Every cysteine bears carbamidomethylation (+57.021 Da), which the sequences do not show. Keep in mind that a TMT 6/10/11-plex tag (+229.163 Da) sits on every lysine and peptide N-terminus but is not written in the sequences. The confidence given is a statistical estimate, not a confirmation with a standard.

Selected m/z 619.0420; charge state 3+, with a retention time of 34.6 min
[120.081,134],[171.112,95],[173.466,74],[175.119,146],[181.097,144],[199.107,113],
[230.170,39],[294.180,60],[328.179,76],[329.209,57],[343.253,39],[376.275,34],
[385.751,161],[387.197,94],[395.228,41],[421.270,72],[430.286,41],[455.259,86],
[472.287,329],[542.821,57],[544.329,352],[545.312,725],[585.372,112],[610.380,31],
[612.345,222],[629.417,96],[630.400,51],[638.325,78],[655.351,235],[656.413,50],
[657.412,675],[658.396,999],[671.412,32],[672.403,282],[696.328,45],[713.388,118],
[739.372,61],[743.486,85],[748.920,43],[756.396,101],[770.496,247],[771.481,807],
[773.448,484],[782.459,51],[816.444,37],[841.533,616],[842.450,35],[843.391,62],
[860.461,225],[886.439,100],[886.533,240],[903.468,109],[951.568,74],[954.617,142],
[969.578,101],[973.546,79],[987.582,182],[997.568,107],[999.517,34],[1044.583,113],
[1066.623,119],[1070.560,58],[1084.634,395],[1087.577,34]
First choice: LSDIIPTLTSLPSIR
Conf.: almost certain
Elemental formula: C81[13C]4H148N19[15N]O25; Calculated monoisotopic mass: 1854.1029 Da; Precursor mass error: +0.7 ppm; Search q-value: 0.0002; Neutral mass: 1854.104 Da
Assignments: 658.396 -> b4+, 771.481 -> b5+, 545.312 -> b3+, 773.448 -> y7+, 1084.634 -> y10+, 472.287 -> y4+, 672.403 -> y6+, 886.533 -> y8+, 987.582 -> y9+, 175.119 -> y1+, 181.097 -> int PT-H2O, 1066.623 -> y10-H2O+, 199.107 -> int PT, 585.372 -> y5+, 969.578 -> b7+, 171.112 -> int PT-CO, 455.259 -> y4-NH3+, 743.486 -> a5+, 951.568 -> b7-H2O+, 542.821 -> y10++, 630.400 -> a4+, 430.286 -> b2+, 230.170 -> whole tag, 343.253 -> b1+

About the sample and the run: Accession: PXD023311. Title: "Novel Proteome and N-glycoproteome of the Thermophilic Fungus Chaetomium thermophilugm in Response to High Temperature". Source species: Thermochaetoides thermophila. The sample: strain: CGMCC 3.17990; material: mycelium; medium: CCM medium; time: 3 days growth; temperature: 30, 50 and 55 °C mixed in one TMT set; fraction: 15. Proteolytic enzyme: trypsin. Mass spectrometer Q Exactive Plus, fragmentation HCD.